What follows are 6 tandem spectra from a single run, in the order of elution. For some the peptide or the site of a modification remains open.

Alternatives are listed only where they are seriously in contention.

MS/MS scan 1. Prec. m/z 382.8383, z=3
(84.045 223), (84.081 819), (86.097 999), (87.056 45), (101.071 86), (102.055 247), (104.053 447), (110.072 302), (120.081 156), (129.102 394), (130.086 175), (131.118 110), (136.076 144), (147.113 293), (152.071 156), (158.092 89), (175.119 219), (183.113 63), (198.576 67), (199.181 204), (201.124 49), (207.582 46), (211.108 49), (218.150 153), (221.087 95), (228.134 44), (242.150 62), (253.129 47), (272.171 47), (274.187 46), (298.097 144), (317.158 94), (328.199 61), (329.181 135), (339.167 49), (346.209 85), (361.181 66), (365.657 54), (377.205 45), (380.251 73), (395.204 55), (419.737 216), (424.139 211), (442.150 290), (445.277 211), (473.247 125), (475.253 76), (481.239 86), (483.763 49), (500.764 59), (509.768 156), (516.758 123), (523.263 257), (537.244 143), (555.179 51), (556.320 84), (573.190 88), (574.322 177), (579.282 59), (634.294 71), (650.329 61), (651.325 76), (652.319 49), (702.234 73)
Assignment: unassigned

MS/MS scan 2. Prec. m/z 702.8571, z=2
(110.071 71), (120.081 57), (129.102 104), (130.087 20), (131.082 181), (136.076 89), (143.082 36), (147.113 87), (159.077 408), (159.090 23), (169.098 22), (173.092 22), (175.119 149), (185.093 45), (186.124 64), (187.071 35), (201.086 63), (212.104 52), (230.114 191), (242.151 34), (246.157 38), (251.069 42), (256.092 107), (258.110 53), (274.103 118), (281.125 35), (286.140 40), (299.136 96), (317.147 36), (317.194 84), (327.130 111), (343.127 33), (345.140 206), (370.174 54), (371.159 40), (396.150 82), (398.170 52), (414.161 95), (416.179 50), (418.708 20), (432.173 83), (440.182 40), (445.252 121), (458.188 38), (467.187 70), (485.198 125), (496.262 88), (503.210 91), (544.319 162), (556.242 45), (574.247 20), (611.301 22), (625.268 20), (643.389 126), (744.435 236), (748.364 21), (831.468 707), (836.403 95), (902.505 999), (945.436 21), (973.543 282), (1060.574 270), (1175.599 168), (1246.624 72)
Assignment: no reliable match

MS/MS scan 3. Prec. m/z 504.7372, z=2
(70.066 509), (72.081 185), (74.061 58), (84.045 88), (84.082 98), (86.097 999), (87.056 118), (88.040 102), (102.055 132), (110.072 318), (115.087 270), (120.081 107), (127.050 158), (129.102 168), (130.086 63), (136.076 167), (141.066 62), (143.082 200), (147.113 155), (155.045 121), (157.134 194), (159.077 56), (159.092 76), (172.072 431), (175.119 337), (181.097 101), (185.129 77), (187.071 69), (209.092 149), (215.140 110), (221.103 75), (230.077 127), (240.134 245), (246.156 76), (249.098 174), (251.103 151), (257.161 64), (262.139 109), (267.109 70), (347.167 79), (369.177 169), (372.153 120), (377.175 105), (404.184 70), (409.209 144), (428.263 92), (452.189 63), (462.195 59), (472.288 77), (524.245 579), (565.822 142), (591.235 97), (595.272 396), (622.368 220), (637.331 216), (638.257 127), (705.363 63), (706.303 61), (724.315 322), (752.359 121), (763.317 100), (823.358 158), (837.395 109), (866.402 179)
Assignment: GNLEADFDK [highly likely, 95%]
Formula: C43H65N11O17
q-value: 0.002
Assignments:
(70.066 509) ?, (72.081 185) ?, (74.061 58) ?, (84.045 88) imm E-H2O, (84.082 98) imm K-NH3, (86.097 999) imm L/I, (87.056 118) imm N, (88.040 102) imm D, (102.055 132) imm E, (110.072 318) ?, (115.087 270) ?, (120.081 107) imm F, (127.050 158) ?, (129.102 168) y1-H2O, (130.086 63) y1-NH3, (136.076 167) ?, (141.066 62) ?, (143.082 200) ?, (147.113 155) y1, (155.045 121) b2-NH3, (157.134 194) ?, (159.077 56) ?, (159.092 76) ?, (172.072 431) b2, (175.119 337) ?, (181.097 101) ?, (185.129 77) ?, (187.071 69) ?, (209.092 149) ?, (215.140 110) ?, (221.103 75) ?, (230.077 127) ?, (240.134 245) ?, (246.156 76) ?, (249.098 174) ?, (251.103 151) ?, (257.161 64) a3, (262.139 109) y2, (267.109 70) ?, (347.167 79) ?, (369.177 169) ?, (372.153 120) ?, (377.175 105) ?, (404.184 70) ?, (409.209 144) y3, (428.263 92) ?, (452.189 63) ?, (462.195 59) ?, (472.288 77) ?, (524.245 579) ?, (565.822 142) ?, (591.235 97) ?, (595.272 396) y5, (622.368 220) ?, (637.331 216) ?, (638.257 127) ?, (705.363 63) ?, (706.303 61) y6-H2O, (724.315 322) y6, (752.359 121) ?, (763.317 100) ?, (823.358 158) ?, (837.395 109) y7, (866.402 179) ?

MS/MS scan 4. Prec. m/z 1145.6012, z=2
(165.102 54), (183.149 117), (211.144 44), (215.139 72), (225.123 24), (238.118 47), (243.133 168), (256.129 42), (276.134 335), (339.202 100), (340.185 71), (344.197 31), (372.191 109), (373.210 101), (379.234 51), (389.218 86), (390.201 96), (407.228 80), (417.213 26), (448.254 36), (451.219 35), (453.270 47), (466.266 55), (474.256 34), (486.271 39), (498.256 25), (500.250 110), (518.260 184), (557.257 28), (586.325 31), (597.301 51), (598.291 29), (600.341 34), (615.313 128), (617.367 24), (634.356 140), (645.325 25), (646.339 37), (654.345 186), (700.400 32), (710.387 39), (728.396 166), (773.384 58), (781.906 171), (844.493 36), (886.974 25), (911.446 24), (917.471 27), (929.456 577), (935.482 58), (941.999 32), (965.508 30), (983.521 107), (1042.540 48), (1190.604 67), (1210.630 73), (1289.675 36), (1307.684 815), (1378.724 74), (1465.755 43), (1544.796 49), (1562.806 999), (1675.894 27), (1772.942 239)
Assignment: unknown

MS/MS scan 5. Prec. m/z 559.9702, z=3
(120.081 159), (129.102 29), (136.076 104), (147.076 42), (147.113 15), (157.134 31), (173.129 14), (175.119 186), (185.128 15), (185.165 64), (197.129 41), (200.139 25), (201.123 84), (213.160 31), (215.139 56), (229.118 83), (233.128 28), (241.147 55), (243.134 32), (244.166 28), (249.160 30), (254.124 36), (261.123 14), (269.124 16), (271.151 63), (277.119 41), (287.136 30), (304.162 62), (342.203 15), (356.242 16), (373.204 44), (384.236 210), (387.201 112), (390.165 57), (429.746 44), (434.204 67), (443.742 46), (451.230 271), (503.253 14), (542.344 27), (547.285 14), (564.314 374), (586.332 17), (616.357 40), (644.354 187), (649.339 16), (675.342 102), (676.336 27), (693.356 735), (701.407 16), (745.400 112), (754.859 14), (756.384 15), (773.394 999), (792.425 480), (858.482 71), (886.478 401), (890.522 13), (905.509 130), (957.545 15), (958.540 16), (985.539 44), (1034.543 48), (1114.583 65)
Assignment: no confident match

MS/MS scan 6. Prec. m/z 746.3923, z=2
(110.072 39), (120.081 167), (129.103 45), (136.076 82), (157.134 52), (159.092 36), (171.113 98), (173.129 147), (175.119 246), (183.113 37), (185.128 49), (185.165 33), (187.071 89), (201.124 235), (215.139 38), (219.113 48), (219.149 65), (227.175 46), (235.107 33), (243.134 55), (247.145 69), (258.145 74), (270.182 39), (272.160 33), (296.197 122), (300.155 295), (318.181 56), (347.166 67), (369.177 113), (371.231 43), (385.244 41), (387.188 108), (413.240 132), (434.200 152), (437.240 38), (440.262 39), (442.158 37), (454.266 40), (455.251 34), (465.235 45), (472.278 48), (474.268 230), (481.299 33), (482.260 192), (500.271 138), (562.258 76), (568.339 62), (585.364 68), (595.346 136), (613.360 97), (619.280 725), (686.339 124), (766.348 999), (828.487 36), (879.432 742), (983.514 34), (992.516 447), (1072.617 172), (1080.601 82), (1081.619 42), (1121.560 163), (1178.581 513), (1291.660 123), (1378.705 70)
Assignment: no confident match

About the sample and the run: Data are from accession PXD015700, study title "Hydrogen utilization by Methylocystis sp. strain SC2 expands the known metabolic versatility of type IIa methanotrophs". Taxonomy: Methylocystis hydrogenophila. Recorded for this sample: strain: SC2; material: cells. Digestion of the proteins employed trypsin. Data were collected on Q Exactive.